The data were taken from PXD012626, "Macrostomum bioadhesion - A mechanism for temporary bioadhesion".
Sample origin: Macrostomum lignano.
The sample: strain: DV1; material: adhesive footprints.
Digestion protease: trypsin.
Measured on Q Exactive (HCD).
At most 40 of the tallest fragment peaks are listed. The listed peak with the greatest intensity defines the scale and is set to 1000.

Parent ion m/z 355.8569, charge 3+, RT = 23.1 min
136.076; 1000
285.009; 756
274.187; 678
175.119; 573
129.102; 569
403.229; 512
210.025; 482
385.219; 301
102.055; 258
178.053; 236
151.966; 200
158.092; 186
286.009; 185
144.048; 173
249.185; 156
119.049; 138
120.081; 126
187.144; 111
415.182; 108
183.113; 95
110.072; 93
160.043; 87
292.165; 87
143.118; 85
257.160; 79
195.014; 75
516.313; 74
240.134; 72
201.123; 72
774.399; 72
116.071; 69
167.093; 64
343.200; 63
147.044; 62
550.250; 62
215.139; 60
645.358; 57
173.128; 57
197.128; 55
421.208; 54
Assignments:
175.119 → y1
274.187 → y2
403.229 → y3
516.313 → y4
645.358 → y5
774.399 → y6
292.165 → b2
421.208 → b3
550.250 → b4
158.092 → y1-NH3
257.160 → y2-NH3
385.219 → y3-H2O
102.055 → E immonium
136.076 → Y immonium
Match: YKEELEVR
Probability: 0.99
PTMs: none
Molecular formula: C47H76N12O16
Share of listed intensity explained: 48%
Backbone bonds with an ion: 6 of 7
Neutral mass: 1064.549 Da
Order taken from the database: Y1-K2